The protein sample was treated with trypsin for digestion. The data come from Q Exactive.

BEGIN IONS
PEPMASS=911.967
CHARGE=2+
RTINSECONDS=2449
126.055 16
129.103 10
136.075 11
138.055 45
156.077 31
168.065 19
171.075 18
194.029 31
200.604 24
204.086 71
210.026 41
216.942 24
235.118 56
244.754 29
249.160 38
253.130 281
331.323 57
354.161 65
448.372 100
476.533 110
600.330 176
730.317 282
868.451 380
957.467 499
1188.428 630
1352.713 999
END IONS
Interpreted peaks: immonium Y = 136.075 | y1+ = 156.077 | y2-H2O+ = 235.118 | a2+ = 249.160 | y2+ = 253.130 | b7+ = 730.317 | y13+ = 1352.713
Interpretation: LYGHDGSLIC[Carbamidomethyl]IGGVKPH (0.90)
Modifications: carbamidomethylation on C10